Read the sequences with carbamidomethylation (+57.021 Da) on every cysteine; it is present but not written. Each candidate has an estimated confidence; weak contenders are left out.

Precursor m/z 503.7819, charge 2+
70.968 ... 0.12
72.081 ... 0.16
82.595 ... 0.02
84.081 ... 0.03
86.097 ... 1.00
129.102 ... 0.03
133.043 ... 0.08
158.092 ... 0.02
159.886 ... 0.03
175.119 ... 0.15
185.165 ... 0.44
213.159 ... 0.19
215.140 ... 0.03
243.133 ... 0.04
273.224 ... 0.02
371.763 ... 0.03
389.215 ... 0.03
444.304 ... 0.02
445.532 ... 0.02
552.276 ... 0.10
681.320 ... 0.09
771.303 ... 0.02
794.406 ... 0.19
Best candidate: IVIEYVDR
Estimated confidence: 99%
Modifications: none; Precursor mass error: -0.2 ppm; Explained intensity: 85%; Backbone bonds with an ion: 5 of 7; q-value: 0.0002; Protein match: Complement factor I (CFI, P05156); Organism: Homo sapiens; Residues the ladder does not order: I1-V2, V6-D7
Assigned peaks:
m/z 86.097: Imm-L/I
m/z 185.165: a2
m/z 794.406: y6
m/z 213.159: b2
m/z 72.081: Imm-V
m/z 175.119: y1
m/z 552.276: y4
m/z 681.320: y5
m/z 243.133: IE internal
m/z 215.140: IE-CO internal
m/z 389.215: y3
m/z 158.092: y1-NH3

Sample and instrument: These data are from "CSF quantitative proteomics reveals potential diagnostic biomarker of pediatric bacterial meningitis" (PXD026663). Sample organism: Homo sapiens. Protease for the digest: trypsin. Recorded on Q Exactive. Processing: isotope clusters collapsed and converted to charge 1; other peaks left as measured.